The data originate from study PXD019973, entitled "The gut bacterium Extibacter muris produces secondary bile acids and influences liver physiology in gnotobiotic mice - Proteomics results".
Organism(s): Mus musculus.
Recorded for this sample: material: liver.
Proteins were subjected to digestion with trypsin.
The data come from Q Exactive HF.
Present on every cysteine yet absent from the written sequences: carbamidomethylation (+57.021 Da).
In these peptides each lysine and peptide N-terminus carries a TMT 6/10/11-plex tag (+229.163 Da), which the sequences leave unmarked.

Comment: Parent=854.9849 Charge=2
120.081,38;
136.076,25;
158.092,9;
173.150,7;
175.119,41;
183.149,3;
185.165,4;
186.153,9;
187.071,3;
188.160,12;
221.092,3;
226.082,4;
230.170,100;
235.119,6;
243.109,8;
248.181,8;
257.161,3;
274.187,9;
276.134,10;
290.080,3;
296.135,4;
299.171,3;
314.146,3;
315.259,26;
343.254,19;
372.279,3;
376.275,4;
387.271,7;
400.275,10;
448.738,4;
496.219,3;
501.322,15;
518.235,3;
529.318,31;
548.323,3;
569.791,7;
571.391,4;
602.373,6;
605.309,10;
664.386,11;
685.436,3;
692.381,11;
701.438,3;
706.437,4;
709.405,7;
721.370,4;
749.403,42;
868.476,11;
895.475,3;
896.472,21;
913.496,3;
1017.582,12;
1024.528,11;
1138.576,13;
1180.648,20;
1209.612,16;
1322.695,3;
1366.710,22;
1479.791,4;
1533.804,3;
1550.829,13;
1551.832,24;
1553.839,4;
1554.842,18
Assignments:
mz,ion
120.081,F immonium
136.076,Y immonium
158.092,y1-NH3
175.119,y1
187.071,int. GE
221.092,int. YG
230.170,whole tag
243.109,int. QN
257.161,y2-NH3
274.187,y2
276.134,int. FQ
299.171,int. NAI
314.146,int. QNA
315.259,a1
343.254,b1
372.279,a2
387.271,y3
400.275,b2
496.219,int. YGFQ
501.322,a3
529.318,b3
571.391,y5
664.386,a4
685.436,y6
692.381,b4
749.403,b5
868.476,a6
896.472,b6
1017.582,y9
1024.528,b7
1138.576,b8
1180.648,y10
1209.612,b9
1322.695,b10
1366.710,y12
Candidates:
  LGEYGFQNAILVR [favoured, 70%]
  LGEYGFQNALIVR [outside chance, 30%]
Measured neutral mass: 1707.955 Da